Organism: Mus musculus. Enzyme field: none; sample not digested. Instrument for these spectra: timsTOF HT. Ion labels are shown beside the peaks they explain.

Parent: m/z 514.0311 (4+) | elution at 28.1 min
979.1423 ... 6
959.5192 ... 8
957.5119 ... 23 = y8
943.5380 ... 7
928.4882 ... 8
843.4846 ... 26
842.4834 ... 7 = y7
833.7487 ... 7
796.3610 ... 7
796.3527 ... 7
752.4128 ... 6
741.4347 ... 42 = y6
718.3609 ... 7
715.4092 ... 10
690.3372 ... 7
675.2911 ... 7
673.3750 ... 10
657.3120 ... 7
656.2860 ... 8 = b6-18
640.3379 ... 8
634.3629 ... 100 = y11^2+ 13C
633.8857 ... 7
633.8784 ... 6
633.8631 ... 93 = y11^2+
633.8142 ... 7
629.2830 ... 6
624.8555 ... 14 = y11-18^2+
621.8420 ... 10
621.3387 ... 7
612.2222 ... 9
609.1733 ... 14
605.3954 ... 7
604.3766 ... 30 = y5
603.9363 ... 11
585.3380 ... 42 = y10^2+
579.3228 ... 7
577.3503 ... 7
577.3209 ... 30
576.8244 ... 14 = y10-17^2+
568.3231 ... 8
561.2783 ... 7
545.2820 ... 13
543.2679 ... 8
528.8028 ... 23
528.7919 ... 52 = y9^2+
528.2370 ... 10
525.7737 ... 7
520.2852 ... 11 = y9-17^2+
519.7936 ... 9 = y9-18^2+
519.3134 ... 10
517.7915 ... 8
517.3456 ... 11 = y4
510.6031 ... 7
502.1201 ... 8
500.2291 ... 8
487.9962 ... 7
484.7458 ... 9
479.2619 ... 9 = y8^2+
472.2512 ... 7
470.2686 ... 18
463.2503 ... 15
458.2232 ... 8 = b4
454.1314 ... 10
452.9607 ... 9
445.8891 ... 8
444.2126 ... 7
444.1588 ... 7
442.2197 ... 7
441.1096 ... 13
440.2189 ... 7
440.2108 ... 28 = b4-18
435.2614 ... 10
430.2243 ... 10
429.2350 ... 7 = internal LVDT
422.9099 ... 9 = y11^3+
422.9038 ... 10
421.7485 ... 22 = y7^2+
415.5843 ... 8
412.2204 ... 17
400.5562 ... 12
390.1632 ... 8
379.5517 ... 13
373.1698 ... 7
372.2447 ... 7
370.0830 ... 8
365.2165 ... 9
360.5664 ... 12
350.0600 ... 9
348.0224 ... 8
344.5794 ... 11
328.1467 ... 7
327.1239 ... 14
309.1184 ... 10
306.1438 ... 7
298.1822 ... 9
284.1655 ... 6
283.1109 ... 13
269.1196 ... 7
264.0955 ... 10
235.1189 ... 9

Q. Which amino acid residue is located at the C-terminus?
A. Leucine or isoleucine, L/I.

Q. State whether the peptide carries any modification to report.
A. No.

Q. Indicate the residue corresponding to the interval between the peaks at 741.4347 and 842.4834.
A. Gap 101.0487: threonine (T), residue mass 101.0477.

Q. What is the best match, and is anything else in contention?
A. ETNLESLPLVDTHSKRTL
Confidence: 99%
Close rivals: nothing close